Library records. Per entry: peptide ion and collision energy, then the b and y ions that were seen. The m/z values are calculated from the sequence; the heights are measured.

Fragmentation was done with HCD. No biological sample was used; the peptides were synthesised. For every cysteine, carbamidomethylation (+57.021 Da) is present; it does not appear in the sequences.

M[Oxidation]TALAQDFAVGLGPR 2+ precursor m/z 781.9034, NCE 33
175.119 9 y1
249.090 81 b2
272.172 3 y2
320.127 42 b3
329.193 11 y3
433.212 12 b4
442.277 4 y4
499.299 26 y5
504.249 4 b5
598.367 12 y6
632.307 2 b6
669.404 13 y7
747.334 2 b7
816.473 38 y8
931.500 43 y9
1059.558 59 y10
1130.595 100 y11
1243.679 50 y12
1314.716 26 y13
1415.764 4 y14

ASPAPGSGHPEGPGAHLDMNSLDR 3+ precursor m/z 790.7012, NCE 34
159.076 9 b2
175.119 38 y1
256.129 17 b3
290.146 4 y2
327.166 11 b4
490.262 7 y4
550.761 11 y9++
604.305 10 y5
625.294 5 b8
663.317 8 y12++
691.828 25 y13++
704.324 3 b16++
735.345 35 y6
756.349 4 y14++
762.353 12 b9
804.875 63 y15++
850.372 38 y7
873.405 6 y16++
945.432 13 y18++
963.456 31 y8
973.942 14 y19++
984.437 5 b21++
1022.469 100 y20++
1057.987 12 y21++
1098.492 4 b23++
1100.515 14 y9
1106.514 12 y22++
1171.552 4 y10
1228.574 3 y11
1325.627 8 y12
1382.648 16 y13
1511.691 4 y14
1608.744 34 y15

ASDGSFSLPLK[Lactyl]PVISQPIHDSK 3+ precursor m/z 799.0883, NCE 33
147.113 2 y1
159.076 6 b2
234.145 6 y2
274.103 2 b3
331.125 3 b4
348.687 1 y6++
349.172 5 y3
418.157 4 b5
456.233 1 y8++
486.231 16 y4
512.775 1 y9++
562.309 1 y10++
565.225 3 b6
588.301 1 b11++
599.315 1 y5
610.835 7 y11++
652.257 2 b7
696.367 39 y6
710.893 11 y12++
742.903 1 b14++
765.341 5 b8
767.435 1 y13++
815.962 22 y14++
824.426 2 y7
862.394 1 b9
872.504 7 y15++
911.458 25 y8
916.020 1 y16++
975.478 2 b10
1024.542 18 y9
1123.611 5 y10
1175.594 2 b11
1220.663 100 y11
1420.779 6 y12
1533.864 2 y13
1630.916 7 y14

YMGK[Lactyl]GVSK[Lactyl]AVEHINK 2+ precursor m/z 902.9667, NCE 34
147.113 25 y1
261.156 43 y2
295.111 34 b2
352.133 13 b3
374.240 19 y3
511.299 51 y4
549.301 4 y9++
552.249 9 b4
609.270 7 b5
627.346 2 y11++
640.341 40 y5
708.339 6 b6
727.404 6 y12++
739.410 24 y6
755.915 14 y13++
810.447 42 y7
821.435 3 y14++
1010.563 25 y8
1066.524 3 b9
1097.595 100 y9
1196.663 21 y10
1253.685 89 y11
1294.635 2 b11
1431.694 6 b12
1453.801 8 y12
1510.822 33 y13
1544.778 2 b13

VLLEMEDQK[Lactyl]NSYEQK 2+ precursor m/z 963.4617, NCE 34
147.113 25 y1
213.160 100 b2
275.171 29 y2
326.244 25 b3
404.214 13 y3
455.286 13 b4
567.277 24 y4
654.309 25 y5
768.352 34 y6
830.396 11 b7
968.468 19 y7
1211.554 15 y9
1340.596 21 y10

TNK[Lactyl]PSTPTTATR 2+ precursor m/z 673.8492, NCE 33
175.119 4 y1
216.098 6 b2
276.167 1 y2
323.680 1 y6++
347.204 1 y3
416.214 22 b3
448.251 1 y4
466.246 3 y9++
513.267 1 b4
549.299 1 y5
566.304 8 y10++
646.352 15 y6
747.400 3 y7
798.399 1 b7
834.432 10 y8
931.484 100 y9
1131.600 5 y10

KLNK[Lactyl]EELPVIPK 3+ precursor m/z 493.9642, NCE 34
147.113 22 y1
242.186 4 b2
244.166 100 y2
277.189 49 y5++
278.676 4 b4++
343.198 4 b5++
356.229 7 b3
357.250 19 y3
456.318 8 y4
553.371 56 y5
556.345 15 b4
666.455 5 y6
685.388 20 b5
795.497 2 y7
814.430 50 b6
927.515 9 b7

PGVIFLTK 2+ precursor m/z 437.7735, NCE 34
147.113 59 y1
155.081 100 b2
248.160 91 y2
254.150 93 b3
311.202 12 y5++
361.245 40 y3
367.234 30 b4
389.247 13 y7++
508.313 47 y4
514.302 41 b5
621.397 36 y5
627.386 8 b6
720.465 22 y6
777.487 88 y7

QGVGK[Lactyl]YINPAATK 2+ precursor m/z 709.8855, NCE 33
147.113 24 y1
186.087 31 b2
248.160 28 y2
285.156 35 b3
319.198 24 y3
342.177 42 b4
353.182 2 b6++
390.235 7 y4
487.287 86 y5
515.272 2 b9++
539.301 5 y9++
550.790 13 b10++
567.811 1 y10++
601.330 45 y6
705.357 3 b6
714.414 48 y7
818.441 2 b7
877.478 100 y8
932.484 5 b8
1029.536 1 b9
1077.594 15 y9
1100.573 29 b10
1134.615 54 y10
1233.684 8 y11
1290.705 8 y12

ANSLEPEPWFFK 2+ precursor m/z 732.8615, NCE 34
147.113 15 y1
186.087 43 b2
273.119 44 b3
294.181 16 y2
386.203 4 b4
441.250 31 y3
475.742 3 y7++
515.246 3 b5
627.329 7 y4
724.382 100 y5
853.424 6 y6
950.477 91 y7
1079.520 13 y8
1192.604 6 y9
1279.636 8 y10

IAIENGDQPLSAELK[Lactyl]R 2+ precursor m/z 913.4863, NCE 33
175.119 17 y1
185.128 30 b2
298.213 8 b3
375.235 7 y2
427.255 2 b4
488.319 11 y3
493.287 1 y8++
598.320 2 b6
617.362 10 y4
688.399 12 y5
713.346 4 b7
775.431 26 y6
841.405 2 b8
888.515 7 y7
938.458 1 b9
985.568 100 y8
1113.626 25 y9
1228.653 11 y10
1285.675 25 y11
1399.718 25 y12
1528.760 12 y13
1641.844 2 y14
1712.881 1 y15

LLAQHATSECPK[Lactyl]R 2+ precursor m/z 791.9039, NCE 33
227.175 100 b2
298.213 37 b3
472.288 56 y3
634.367 42 b6